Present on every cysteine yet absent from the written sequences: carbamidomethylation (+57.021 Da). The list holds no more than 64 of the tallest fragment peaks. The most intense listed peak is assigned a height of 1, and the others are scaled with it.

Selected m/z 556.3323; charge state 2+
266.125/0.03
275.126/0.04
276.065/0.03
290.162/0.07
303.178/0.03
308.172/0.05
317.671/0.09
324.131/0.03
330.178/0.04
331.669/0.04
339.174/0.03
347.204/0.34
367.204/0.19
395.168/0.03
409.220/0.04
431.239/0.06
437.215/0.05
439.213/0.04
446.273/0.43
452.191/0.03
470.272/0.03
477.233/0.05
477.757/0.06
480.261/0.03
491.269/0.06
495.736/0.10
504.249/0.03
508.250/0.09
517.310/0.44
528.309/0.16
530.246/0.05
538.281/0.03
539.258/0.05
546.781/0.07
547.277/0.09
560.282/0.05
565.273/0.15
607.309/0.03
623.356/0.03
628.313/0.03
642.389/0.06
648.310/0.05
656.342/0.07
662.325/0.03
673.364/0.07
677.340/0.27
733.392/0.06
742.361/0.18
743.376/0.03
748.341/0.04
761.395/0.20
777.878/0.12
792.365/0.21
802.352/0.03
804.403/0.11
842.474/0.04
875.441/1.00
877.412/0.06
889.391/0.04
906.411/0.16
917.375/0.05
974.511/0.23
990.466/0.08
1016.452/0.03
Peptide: LRAEPVVTAR
Match probability: 0.90
PTMs: none
Chemical formula: C48H86N16O14
Calculated mass: 1110.6509 Da
Bond coverage: 4 of 9
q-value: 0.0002
Protein: Methyltransferase type 12 domain-containing protein (MXAN_4620, Q1D3I5)
Location: 360-369
Organism: Myxococcus xanthus
Order taken from the database: L1-R2, A3-E4, P5-V6, T8-R10
Peaks accounted for: 330.18 y3-NH3, 347.20 y3, 446.27 y4, 470.27 b4, 528.31 y5-NH3, 642.39 y6, 842.47 y8
Probably mixed in: HVAMLEAGQR (2+, m/z 556.29): 303.18 y2, 308.17 b3, 431.24 y4, 439.21 b4, 560.28 y5, 673.36 y6, 804.40 y7, 875.44 y8, 974.51 y9

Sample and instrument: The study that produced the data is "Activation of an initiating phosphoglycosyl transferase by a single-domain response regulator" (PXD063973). The sample was sourced from Myxococcus xanthus DK 1622. Proteins were cut into peptides with trypsin. Tandem mass spectra were obtained on Orbitrap Exploris 480 by means of HCD fragmentation.